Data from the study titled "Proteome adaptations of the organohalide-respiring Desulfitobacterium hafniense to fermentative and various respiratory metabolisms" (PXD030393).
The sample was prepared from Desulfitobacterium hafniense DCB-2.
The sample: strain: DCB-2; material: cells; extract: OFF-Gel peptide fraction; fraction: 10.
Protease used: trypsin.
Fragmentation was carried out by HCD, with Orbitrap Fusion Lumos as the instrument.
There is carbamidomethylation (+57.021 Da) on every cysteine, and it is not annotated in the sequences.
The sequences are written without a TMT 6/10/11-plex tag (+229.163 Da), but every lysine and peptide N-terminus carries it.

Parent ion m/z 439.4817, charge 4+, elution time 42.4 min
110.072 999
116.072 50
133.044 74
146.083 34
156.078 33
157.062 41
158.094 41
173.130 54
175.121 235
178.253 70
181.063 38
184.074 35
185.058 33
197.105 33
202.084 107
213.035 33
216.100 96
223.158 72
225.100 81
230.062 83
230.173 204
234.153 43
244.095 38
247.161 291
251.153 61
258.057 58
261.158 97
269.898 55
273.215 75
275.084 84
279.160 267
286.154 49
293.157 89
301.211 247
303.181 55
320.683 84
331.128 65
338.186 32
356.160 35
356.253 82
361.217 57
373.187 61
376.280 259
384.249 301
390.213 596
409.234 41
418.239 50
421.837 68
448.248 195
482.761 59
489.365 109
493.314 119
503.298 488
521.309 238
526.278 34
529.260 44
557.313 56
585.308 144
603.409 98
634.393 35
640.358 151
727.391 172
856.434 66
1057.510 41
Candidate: AM[Oxidation]HLSNESHISQR, 99%
Modifications: oxidation on M2; Formula: C69[13C]4H120N23[15N]O24S; Mass error: +13.9 ppm; Backbone bonds with an ion: 11 of 12; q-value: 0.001; Taxon: Desulfitobacterium hafniense; Precursor neutral mass: 1753.898 Da; Order not shown by the fragments: S5-N6
Peak annotations:
110.072 → imm H
158.094 → y(1)-NH3
175.121 → y(1)
184.074 → int. SN-H2O
197.105 → int. SH-CO
202.084 → int. SN
216.100 → int. SQ
223.158 → int. HL-CO
225.100 → int. SH
230.173 → whole tag
244.095 → int. NE
251.153 → int. HL
273.215 → a(1)
286.154 → y(2)-NH3
293.157 → b(3)++
301.211 → b(1)
303.181 → y(2)
320.683 → y(5)++
331.128 → int. SNE
338.186 → int. HLS
373.187 → y(3)-NH3
384.249 → b(2)-CH4SO
390.213 → y(3)
448.248 → b(2)
503.298 → y(4)
521.309 → b(3)-CH4SO
529.260 → y(9)++
557.313 → a(3)
585.308 → b(3)
634.393 → b(4)-CH4SO
640.358 → y(5)
727.391 → y(6)
856.434 → y(7)
1057.510 → y(9)